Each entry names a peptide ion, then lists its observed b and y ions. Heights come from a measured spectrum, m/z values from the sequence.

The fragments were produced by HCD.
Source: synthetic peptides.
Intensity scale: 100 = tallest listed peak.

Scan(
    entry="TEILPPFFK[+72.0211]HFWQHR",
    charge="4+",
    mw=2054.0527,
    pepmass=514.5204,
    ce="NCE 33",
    mass=[175.119, 231.098, 312.178, 344.182, 440.236, 455.725, 457.266, 501.254, 533.605, 554.318, 555.783, 626.316, 629.317, 702.852, 751.378, 773.384, 799.904, 910.443, 1110.559],
    int=[42, 86, 9, 43, 15, 26, 29, 12, 28, 14, 11, 40, 21, 40, 100, 43, 39, 44, 14],
    label=["y1", "b2", "y2", "b3", "y3", "y6++", "b4", "y10+++", "y11+++", "b5", "y7++", "y4", "y8++", "y9++", "y10++", "y5", "y11++", "y6", "y7"]
)

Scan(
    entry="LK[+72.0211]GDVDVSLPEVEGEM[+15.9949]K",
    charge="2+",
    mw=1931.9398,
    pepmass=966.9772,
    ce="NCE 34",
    mass=[147.113, 294.148, 314.207, 371.229, 480.212, 486.256, 609.255, 708.323, 934.419, 1134.535, 1233.603, 1348.630, 1619.747],
    int=[23, 14, 48, 13, 26, 23, 13, 17, 100, 32, 15, 17, 30],
    label=["y1", "y2", "b2", "b3", "y4", "b4", "y5", "y6", "y8", "y10", "y11", "y12", "y15"]
)

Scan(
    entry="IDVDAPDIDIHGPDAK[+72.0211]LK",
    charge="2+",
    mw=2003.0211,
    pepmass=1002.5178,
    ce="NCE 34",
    mass=[147.113, 229.118, 260.197, 443.214, 460.313, 531.350, 743.430, 745.896, 800.451, 937.510, 1050.594, 1165.621, 1473.686, 1490.785],
    int=[43, 86, 28, 22, 25, 29, 37, 17, 100, 63, 35, 39, 19, 60],
    label=["y1", "b2", "y2", "b4", "y3", "y4", "y6", "y13++", "y7", "y8", "y9", "y10", "b14", "y13"]
)

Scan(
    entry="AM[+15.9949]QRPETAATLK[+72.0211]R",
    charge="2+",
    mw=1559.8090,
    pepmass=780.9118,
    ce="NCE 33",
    mass=[175.119, 219.080, 503.239, 589.367, 660.404, 671.875, 729.335, 731.441, 832.489, 972.457, 1058.584, 1073.504, 1186.589, 1386.705],
    int=[94, 4, 7, 3, 7, 15, 7, 6, 19, 6, 100, 4, 11, 9],
    label=["y1", "b2", "b4", "y4", "y5", "y11++", "b6", "y6", "y7", "b9", "y9", "b10", "b11", "b12"]
)

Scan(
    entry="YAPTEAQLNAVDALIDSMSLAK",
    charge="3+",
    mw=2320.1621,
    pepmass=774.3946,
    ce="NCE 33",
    mass=[147.113, 218.150, 235.108, 331.234, 332.160, 418.266, 433.208, 489.270, 549.307, 562.251, 633.288, 636.339, 667.355, 751.365, 761.346, 864.450, 874.430, 977.534, 988.473, 1048.571, 1059.510, 1158.579, 1163.598, 1262.666, 1273.606, 1333.703, 1344.643, 1447.746, 1457.727, 1560.830],
    int=[13, 19, 22, 12, 3, 28, 2, 1, 12, 11, 11, 41, 1, 93, 23, 100, 16, 32, 10, 19, 24, 4, 58, 10, 8, 4, 7, 3, 1, 1],
    label=["y1", "y2", "b2", "y3", "b3", "y4", "b4", "y9++", "y5", "b5", "b6", "y6", "y13++", "y7", "b7", "y8", "b8", "y9", "b9", "y10", "b10", "b11", "y11", "y12", "b12", "y13", "b13", "y14", "b14", "y15"]
)

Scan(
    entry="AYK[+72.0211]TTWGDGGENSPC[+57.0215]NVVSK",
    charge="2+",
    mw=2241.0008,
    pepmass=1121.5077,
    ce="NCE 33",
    mass=[147.113, 234.145, 235.108, 333.213, 432.282, 435.224, 536.271, 546.325, 637.319, 1190.547, 1247.568, 1419.617],
    int=[16, 52, 19, 37, 10, 100, 21, 11, 7, 10, 11, 16],
    label=["y1", "y2", "b2", "y3", "y4", "b3", "b4", "y5", "b5", "y11", "y12", "y14"]
)

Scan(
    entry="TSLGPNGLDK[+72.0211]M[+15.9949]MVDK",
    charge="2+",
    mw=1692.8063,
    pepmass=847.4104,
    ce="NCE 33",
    mass=[147.113, 189.087, 262.140, 302.171, 359.193, 361.208, 492.249, 534.259, 627.310, 639.284, 668.318, 696.828, 839.400, 954.427, 1067.511, 1124.533, 1202.572, 1238.576, 1335.628, 1392.650],
    int=[70, 56, 100, 6, 12, 32, 42, 11, 10, 31, 61, 54, 63, 75, 25, 73, 15, 32, 47, 41],
    label=["y1", "b2", "y2", "b3", "b4", "y3", "y4", "y8++", "b7", "y5", "y11++", "y12++", "y6", "y7", "y8", "y9", "b11", "y10", "y11", "y12"]
)

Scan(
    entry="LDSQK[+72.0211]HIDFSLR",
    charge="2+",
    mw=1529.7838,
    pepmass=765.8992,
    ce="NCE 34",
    mass=[175.119, 229.118, 288.203, 316.150, 375.235, 444.209, 444.240, 522.303, 544.298, 608.328, 637.330, 644.325, 651.844, 709.357, 750.414, 781.384, 887.473, 894.468, 1009.495, 1087.589, 1156.563, 1215.648, 1243.595, 1302.680, 1417.707],
    int=[36, 21, 8, 7, 13, 6, 13, 50, 13, 6, 52, 8, 35, 17, 51, 20, 100, 8, 10, 40, 3, 4, 2, 6, 3],
    label=["y1", "b2", "y2", "b3", "y3", "b4", "y7++", "y4", "y8++", "y9++", "y5", "b5", "y10++", "y11++", "y6", "b6", "y7", "b7", "b8", "y8", "b9", "y9", "b10", "y10", "y11"]
)

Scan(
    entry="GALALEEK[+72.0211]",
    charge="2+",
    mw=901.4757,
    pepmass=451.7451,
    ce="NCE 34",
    mass=[129.066, 242.150, 477.219, 590.303, 661.340, 774.424],
    int=[21, 33, 17, 47, 100, 23],
    label=["b2", "b3", "y3", "y4", "y5", "y6"]
)